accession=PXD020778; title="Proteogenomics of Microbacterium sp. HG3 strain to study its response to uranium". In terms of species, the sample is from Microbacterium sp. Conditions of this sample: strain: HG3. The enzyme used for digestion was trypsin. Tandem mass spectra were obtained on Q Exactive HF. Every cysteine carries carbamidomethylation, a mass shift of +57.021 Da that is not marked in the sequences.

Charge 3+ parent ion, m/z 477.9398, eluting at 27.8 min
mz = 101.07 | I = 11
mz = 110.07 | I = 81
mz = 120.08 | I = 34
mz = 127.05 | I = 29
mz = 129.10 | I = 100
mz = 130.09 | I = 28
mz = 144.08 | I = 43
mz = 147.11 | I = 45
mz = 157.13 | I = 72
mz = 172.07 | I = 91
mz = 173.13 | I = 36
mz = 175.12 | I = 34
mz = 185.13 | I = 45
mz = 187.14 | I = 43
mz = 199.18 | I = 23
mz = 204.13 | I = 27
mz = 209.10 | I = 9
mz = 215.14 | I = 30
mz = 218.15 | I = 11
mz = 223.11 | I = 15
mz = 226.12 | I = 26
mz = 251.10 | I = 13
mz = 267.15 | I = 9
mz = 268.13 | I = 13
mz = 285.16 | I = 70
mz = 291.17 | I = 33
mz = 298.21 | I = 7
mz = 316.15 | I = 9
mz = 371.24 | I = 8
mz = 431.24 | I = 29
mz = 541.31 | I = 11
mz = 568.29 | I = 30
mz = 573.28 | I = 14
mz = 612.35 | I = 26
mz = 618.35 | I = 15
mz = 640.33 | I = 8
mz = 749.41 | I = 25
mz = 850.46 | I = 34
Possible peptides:
1. NGLIAITHAHLSGK | 99%
Formula: C63H106N20O18 | Precursor error: -1.3 ppm | Backbone bonds with an ion: 9 of 13
Marked peaks: 110.07 (imm(H)), 129.10 (y1-18), 130.09 (y1-17), 144.08 (a2), 147.11 (y1), 157.13 (internal IA-28), 172.07 (b2), 185.13 (internal IA), 187.14 (internal IT-28), 204.13 (y2), 209.10 (internal HA), 215.14 (internal IT), 267.15 (b3-18), 268.13 (b3-17), 285.16 (b3), 291.17 (y3), 298.21 (internal LIA), 541.31 (y5), 612.35 (y6), 749.41 (y7), 850.46 (y8)